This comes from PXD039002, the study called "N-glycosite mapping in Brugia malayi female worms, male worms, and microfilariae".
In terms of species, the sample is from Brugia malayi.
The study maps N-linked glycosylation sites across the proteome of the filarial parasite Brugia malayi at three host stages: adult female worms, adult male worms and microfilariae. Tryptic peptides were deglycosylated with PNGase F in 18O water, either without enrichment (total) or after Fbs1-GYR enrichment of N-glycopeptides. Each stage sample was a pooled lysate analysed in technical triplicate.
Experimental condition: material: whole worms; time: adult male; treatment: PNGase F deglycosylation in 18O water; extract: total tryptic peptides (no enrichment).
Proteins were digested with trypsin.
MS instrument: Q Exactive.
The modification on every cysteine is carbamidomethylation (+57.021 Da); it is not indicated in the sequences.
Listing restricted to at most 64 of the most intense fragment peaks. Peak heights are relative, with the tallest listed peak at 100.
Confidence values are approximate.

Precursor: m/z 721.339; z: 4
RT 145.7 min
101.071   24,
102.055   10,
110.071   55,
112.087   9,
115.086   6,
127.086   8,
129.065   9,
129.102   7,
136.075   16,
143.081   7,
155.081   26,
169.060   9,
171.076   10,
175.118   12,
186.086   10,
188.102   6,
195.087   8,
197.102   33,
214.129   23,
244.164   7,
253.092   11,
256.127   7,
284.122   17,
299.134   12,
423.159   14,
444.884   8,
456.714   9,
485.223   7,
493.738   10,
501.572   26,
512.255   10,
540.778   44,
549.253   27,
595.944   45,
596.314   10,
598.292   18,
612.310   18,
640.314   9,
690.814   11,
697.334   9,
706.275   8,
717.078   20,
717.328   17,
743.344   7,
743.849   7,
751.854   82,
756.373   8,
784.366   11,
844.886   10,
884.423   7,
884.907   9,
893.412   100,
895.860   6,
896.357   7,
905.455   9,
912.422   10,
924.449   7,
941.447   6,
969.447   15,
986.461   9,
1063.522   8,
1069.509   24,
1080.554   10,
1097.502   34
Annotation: 101.071 = imm(Q), 102.055 = imm(E), 110.071 = imm(H), 112.087 = imm(R-NH3), 127.086 = PG-CO internal, 143.081 = P(ox)G-CO internal, 155.081 = PG internal, 171.076 = P(ox)G internal, 175.118 = y1+, 186.086 = GQ internal, 195.087 = GH internal, 197.102 = b2-NH3+, 214.129 = b2+, 253.092 = HD internal, 256.127 = GTP internal, 284.122 = PGE internal, 299.134 = P(ox)GQ internal, 423.159 = P(ox)GHD internal, 444.884 = y13+++, 456.714 = b9++, 485.223 = b10++, 501.572 = y15+++, 512.255 = b5+, 540.778 = y11++, 549.253 = b11++, 595.944 = y18+++, 598.292 = y12++, 612.310 = y6+, 640.314 = b6+, 690.814 = b14++, 697.334 = b7+, 717.078 = prec-NH3++++, 717.328 = prec-NH3++++ isotope, 743.344 = y15-NH3++, 743.849 = y15-NH3++ isotope, 751.854 = y15++, 756.373 = a8+, 784.366 = b8+, 844.886 = y17++, 884.423 = a9+, 884.907 = y18-NH3++, 893.412 = y18++, 905.455 = y9-NH3+, 912.422 = b9+, 941.447 = a10+, 969.447 = b10+, 1063.522 = y11-NH3+, 1069.509 = a11+, 1080.554 = y11+, 1097.502 = b11+
Candidate sequences:
* GRP(ox)GQQGSQGQPGEP(ox)GHDGTPGRP(ox)GPP(ox)GR | doubtful, 30%
* GRP(ox)GQQGSQGQPGEP(ox)GHDGTP(ox)GRPGPP(ox)GR | doubtful, 20%
* GRP(ox)GQQGSQGQPGEP(ox)GHDGTP(ox)GRP(ox)GPPGR | doubtful, 20%
The peaks do not settle the modification site.